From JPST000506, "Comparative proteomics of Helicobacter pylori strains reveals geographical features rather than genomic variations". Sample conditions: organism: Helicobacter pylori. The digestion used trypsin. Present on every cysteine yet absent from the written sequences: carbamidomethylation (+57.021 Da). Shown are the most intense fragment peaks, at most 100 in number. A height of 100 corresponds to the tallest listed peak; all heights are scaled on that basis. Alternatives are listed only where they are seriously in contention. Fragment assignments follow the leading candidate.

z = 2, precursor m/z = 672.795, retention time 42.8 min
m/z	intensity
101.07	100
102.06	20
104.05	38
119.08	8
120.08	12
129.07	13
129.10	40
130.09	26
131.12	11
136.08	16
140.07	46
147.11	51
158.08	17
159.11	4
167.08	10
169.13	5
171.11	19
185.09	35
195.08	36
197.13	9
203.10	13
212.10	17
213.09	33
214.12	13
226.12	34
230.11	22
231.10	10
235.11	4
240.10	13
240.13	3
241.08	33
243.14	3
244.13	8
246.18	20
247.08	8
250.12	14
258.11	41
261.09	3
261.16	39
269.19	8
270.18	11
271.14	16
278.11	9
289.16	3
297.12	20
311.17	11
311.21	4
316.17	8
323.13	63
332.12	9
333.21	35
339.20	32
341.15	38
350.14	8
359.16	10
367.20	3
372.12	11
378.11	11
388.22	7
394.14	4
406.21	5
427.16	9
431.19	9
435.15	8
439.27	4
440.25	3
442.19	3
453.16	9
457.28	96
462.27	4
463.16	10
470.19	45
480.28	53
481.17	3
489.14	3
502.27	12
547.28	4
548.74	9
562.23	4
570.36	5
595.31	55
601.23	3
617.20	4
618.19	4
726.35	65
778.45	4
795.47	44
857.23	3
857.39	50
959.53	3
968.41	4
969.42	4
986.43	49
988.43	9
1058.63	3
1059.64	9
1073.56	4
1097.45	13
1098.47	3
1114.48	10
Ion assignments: 101.07 is Imm-Q, 102.06 is a1, 104.05 is Imm-M, 120.08 is Imm-F, 129.10 is y1-H2O, 130.09 is y1-NH3, 147.11 is y1, 203.10 is a2, 213.09 is b2-H2O, 231.10 is b2, 246.18 is y2, 289.16 is y5-H2O++, 332.12 is int DFS-H2O, 333.21 is y3, 341.15 is b3-H2O, 350.14 is int DFS, 359.16 is b3, 378.11 is int MMD, 394.14 is int MDF, 462.27 is y4-H2O, 470.19 is b4-H2O, 480.28 is y4, 481.17 is int MDFS, 548.74 is y9-H2O++, 595.31 is y5, 601.23 is b5-H2O, 726.35 is y6, 857.39 is y7, 968.41 is y8-H2O, 986.43 is y8
Proposed peptides:
- ETQEMMDFSVK - confident, 99%
Monoisotopic mass: 1343.5737 Da
Share of listed intensity explained: 45%
Backbone bonds with an ion: 9 of 10
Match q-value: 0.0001
Order taken from the database: E1-T2